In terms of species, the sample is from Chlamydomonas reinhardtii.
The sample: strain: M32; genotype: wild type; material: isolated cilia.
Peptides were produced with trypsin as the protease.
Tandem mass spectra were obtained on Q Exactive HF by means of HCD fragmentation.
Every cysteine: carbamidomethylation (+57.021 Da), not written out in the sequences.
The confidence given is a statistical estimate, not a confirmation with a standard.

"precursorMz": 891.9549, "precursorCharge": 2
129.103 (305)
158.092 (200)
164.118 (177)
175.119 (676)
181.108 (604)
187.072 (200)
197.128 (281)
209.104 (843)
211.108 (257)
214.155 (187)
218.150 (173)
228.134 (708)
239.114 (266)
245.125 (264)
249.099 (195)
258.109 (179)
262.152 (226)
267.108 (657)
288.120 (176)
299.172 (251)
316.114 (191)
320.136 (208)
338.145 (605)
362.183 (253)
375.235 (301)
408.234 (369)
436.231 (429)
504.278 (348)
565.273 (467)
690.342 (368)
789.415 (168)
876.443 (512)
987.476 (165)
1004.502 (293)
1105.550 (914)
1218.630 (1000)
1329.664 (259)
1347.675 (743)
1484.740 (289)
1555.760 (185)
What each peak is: 175.119 y1 | 262.152 y2 | 375.235 y3 | 504.278 y4 | 690.342 y6 | 789.415 y7 | 876.443 y8 | 1004.502 y9 | 1105.550 y10 | 1218.630 y11 | 1347.675 y12 | 1484.740 y13 | 1555.760 y14 | 228.134 b2 | 299.172 b3 | 436.231 b4 | 565.273 b5 | 158.092 y1-NH3 | 245.125 y2-NH3 | 987.476 y9-NH3 | 1329.664 y12-H2O | 211.108 b2-NH3 | 408.234 a4 | 181.108 internal AH-CO | 187.072 internal GE | 209.104 internal AH | 239.114 internal HE-CO | 249.099 internal HE-H2O | 267.108 internal HE | 316.114 internal GEE | 320.136 internal AHE-H2O | 338.145 internal AHE
Best hit: VQAHELTQSVGEEISR, probability 99%
PTMs: none | Monoisotopic mass: 1781.8908 Da | Error: +2.5 ppm | Explained intensity: 88% | Bond coverage: 13 of 15 | Precursor neutral mass: 1781.895 Da | Order not shown by the fragments: V1-Q2, G11-E12